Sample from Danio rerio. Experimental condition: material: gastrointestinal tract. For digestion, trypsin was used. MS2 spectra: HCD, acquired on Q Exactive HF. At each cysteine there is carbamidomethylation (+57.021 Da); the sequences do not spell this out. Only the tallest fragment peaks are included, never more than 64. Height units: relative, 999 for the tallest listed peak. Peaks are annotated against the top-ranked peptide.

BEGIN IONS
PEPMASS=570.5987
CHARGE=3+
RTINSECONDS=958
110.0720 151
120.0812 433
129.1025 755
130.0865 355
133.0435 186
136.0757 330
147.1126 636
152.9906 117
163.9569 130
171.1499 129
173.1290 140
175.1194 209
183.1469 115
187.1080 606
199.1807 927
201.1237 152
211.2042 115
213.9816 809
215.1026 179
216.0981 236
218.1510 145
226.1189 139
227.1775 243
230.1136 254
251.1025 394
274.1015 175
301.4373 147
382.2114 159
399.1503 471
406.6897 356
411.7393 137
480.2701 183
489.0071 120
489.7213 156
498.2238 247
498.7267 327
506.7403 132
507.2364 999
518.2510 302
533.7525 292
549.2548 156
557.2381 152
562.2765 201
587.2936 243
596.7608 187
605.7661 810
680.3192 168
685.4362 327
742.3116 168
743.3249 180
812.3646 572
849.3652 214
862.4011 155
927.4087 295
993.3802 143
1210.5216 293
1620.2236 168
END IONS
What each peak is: [(147.1126, "y1 +K"), (218.1510, "y2 +A"), (812.3646, "y7"), (406.6897, "y7++"), (927.4087, "y8 +D"), (557.2381, "y10++ +GE"), (1210.5216, "y11 +P"), (605.7661, "y11++"), (742.3116, "y14++ +TGD"), (227.1775, "b2 +IL"), (129.1025, "y1-H2O"), (130.0865, "y1-NH3"), (201.1237, "y2-NH3"), (596.7608, "y11-H2O++"), (199.1807, "a2"), (399.1503, "DPGE internal"), (110.0720, "immonium H"), (133.0435, "immonium C(cam)")]
Match: ILTGDPGEDPECHAAK 90%
Formula: C71H112N20O27S
Precursor error: +0.9 ppm
Matched intensity: 41%
Cleavages seen: 7 of 15
From protein: Importin-7 (ipo7, Q6NYN3)
Taxon: Danio rerio